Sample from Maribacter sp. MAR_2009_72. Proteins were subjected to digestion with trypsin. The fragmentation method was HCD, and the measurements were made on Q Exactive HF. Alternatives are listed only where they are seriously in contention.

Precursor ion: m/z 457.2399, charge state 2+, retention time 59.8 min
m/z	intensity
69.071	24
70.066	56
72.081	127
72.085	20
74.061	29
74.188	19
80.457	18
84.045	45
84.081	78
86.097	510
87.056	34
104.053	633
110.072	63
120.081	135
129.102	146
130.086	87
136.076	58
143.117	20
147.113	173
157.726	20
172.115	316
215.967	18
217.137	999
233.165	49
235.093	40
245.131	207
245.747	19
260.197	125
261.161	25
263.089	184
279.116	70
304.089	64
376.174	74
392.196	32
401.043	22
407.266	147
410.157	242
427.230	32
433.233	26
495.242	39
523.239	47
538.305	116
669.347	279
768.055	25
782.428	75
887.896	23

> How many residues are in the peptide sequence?
Length: 7 residues.

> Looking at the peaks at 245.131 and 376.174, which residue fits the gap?
The step is 131.043; methionine (M) has residue mass 131.040 and matches it.

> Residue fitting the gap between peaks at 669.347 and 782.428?
The gap equals 113.081 and corresponds to leucine or isoleucine (L/I), which has a residue mass of 113.084.

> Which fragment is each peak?
147.113  y1 +K
260.197  y2 +I
407.266  y3 +F
538.305  y4 +M
669.347  y5 +M
782.428  y6 +L
245.131  b2 +ML
376.174  b3 +M
129.102  y1-H2O
130.086  y1-NH3
217.137  a2
233.165  internal FI-CO
235.093  internal MM-CO
261.161  internal FI
263.089  internal MM
279.116  internal MF
410.157  internal MMF
523.239  internal LMMF
84.081  immonium K-NH3
86.097  immonium L/I
104.053  immonium M
120.081  immonium F

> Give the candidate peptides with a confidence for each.
MLMMFIK [confident]

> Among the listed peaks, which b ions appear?
b2 and b3.